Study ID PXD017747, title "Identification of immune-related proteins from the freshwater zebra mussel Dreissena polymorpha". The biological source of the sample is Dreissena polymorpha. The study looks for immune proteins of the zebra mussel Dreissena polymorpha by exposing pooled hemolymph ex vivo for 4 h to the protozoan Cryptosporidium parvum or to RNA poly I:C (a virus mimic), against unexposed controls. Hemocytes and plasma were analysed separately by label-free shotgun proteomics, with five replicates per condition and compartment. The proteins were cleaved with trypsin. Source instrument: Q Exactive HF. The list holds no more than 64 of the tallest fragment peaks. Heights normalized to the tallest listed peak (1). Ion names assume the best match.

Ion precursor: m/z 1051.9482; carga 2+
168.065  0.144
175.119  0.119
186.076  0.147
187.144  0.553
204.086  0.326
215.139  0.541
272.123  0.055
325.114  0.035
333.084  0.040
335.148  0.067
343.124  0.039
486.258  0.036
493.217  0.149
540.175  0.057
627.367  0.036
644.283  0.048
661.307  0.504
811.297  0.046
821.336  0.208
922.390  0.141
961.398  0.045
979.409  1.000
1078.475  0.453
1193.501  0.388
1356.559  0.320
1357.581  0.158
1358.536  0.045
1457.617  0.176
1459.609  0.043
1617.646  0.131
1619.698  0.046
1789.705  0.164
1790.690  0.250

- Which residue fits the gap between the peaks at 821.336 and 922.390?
  gap=101.054; residue=threonine (T); residue mass=101.048

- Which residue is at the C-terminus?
  Arginine, i.e. R.

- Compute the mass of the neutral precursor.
  First m/z − 1.00728, then × 2: 2101.882 Da.

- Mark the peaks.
  175.119 -> y1, 335.148 -> y2, 493.217 -> y4, 661.307 -> y6, 821.336 -> y7, 922.390 -> y8, 979.409 -> y9, 1078.475 -> y10, 1193.501 -> y11, 1356.559 -> y12, 1457.617 -> y13, 1617.646 -> y14, 1789.705 -> y16, 215.139 -> b2, 486.258 -> b5, 644.283 -> y6-NH3, 961.398 -> y9-H2O, 187.144 -> a2, 272.123 -> int(VGD), 333.084 -> int(GDC[+57.0215]), 540.175 -> int(DC[+57.0215]TY)

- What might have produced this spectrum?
  TLVGDC[+57.0215]TYDVGTC[+57.0215]PAGTC[+57.0215]R
How sure: 99%
Lower-ranked matches: none in contention

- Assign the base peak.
  At m/z 979.409 the ion is y9, which denotes the last 9 residues (GTCPAGTCR), charge 1+.